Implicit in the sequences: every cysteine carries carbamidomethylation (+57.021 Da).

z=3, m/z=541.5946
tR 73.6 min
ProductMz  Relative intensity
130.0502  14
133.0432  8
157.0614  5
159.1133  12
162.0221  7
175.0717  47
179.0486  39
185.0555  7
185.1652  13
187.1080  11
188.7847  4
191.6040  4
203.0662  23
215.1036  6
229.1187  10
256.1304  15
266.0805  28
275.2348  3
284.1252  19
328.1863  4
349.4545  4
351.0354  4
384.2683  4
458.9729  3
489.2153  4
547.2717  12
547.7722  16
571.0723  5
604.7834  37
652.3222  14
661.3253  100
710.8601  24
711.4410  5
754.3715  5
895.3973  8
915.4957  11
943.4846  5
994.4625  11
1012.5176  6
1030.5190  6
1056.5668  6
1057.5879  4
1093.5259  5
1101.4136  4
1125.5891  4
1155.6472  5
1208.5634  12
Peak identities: {"y1": 179.0486, "y2": 266.0805, "y7": 895.3973, "y8": 994.4625, "y9": 1093.5259, "y9²⁺": 547.2717, "y10": 1208.5634, "y10²⁺": 604.7834, "y11²⁺": 661.3253, "y12²⁺": 710.8601, "y13²⁺": 754.3715, "b2": 203.0662, "y11-H2O²⁺": 652.3222, "b2-H2O": 185.0555, "b3-H2O": 284.1252, "a2": 175.0717, "internal-SV-CO": 159.1133, "internal-SV": 187.1080, "internal-DV": 215.1036, "internal-LD": 229.1187, "internal-VLD": 328.1863, "imm. C(cam)": 133.0432, "y9²⁺ isotope": 547.7722}
Peptide candidates: {"DSVLDVVRKESESC": "almost certain, 99%"}
Mods: only the fixed ones
Molecular formula: C65H111N19O27S
Monoisotopic mass: 1621.7618 Da
Precursor mass error: +0.1 ppm
Source protein: Tubulin beta chain (LOC113494443, A0A7E5VK44)
Species: Trichoplusia ni
Precursor neutral mass: 1621.762 Da
Order taken from the database: R8-E12

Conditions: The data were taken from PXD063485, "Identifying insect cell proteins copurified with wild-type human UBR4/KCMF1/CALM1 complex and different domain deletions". The sample comes from Trichoplusia ni. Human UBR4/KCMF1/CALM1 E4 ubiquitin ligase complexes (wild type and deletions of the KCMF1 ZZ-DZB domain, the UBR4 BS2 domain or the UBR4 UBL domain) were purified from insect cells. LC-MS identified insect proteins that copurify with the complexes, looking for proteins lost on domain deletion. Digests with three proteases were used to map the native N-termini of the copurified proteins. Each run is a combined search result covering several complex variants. Protein digestion was performed with Asp-N. MS2 spectra: HCD, acquired on Orbitrap Exploris 480.